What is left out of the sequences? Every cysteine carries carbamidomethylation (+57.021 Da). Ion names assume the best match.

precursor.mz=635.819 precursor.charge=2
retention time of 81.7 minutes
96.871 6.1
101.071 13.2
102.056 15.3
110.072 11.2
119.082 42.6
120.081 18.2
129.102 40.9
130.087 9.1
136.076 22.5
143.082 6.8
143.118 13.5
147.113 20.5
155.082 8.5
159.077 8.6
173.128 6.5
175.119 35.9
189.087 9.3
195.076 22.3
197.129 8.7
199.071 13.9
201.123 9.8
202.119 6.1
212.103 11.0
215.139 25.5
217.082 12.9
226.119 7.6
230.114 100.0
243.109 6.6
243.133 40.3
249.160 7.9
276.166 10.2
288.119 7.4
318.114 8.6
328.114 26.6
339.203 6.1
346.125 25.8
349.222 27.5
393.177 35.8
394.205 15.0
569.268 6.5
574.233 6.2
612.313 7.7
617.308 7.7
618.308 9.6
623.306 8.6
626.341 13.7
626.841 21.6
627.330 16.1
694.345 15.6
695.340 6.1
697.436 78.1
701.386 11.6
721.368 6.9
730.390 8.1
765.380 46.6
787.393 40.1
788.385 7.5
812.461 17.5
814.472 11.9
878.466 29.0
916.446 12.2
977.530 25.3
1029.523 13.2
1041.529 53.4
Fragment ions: y1 = 147.113, y5 = 623.306, y6 = 694.345, y7 = 765.380, y8 = 878.466, y9 = 1041.529, b2 = 230.114, b3 = 393.177, y1-H2O = 129.102, y1-NH3 = 130.087, y7-CH4SO = 701.386, y8-CH4SO = 814.472, y9-CH4SO = 977.530, b2-H2O = 212.103, a2 = 202.119, immonium Q = 101.071, immonium E = 102.056, immonium Y = 136.076
Peptide matches:
  TQYIAAM[Oxidation]ETVK 0.90
Mods: oxidation on M7 | Formula: C55H91N13O19S | Calculated mass: 1269.6275 Da | Bond coverage: 6 of 10 | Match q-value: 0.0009 | Residues whose order the peaks leave open: T1-Q2, M7-V10

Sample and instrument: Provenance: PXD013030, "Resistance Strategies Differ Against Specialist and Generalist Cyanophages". Experimental condition: organism: Synechococcus; treatment: cyanophage infection. The peptides come from proteins digested with trypsin. The instrument in this experiment was Q Exactive; ions were fragmented by HCD.